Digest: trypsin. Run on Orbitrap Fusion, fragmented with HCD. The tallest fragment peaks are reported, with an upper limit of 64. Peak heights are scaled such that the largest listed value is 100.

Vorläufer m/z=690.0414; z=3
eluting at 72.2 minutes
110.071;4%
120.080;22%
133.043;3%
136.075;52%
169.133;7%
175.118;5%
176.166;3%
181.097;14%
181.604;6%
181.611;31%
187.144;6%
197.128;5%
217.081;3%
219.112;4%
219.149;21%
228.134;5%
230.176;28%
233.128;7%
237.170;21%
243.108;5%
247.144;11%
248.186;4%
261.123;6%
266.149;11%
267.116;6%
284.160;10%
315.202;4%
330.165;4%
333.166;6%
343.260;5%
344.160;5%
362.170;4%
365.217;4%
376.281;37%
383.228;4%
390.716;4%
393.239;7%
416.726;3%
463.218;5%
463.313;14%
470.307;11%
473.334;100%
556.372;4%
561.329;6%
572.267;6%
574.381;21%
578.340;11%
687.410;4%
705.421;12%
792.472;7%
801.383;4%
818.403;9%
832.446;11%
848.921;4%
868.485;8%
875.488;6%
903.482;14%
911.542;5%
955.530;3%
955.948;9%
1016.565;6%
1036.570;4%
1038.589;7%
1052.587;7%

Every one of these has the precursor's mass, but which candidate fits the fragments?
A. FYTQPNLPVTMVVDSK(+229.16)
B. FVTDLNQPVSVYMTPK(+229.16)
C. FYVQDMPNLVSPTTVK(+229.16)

Option B: FVTDLNQPVSVYMTPK(+229.16). The counts of b and y ions that match are 3 for A, 9 for B and 1 for C.

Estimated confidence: very strong
Peak assignments: immonium F (120.080), immonium Y (136.075), int. PV-CO (169.133), int. PV (197.128), int. TD (217.081), a2 (219.149), int. LN (228.134), y2++ (237.170), int. NQ (243.108), b2 (247.144), int. PVS-H2O (266.149), int. PVS (284.160), int. TDL (330.165), y1 (376.281), int. PVSV (383.228), b4 (463.218), y2 (473.334), y3-H2O (556.372), y3 (574.381), y4-H2O (687.410), y4 (705.421), b7-NH3 (801.383), b7 (818.403), y5 (868.485), y7-H2O (1036.570)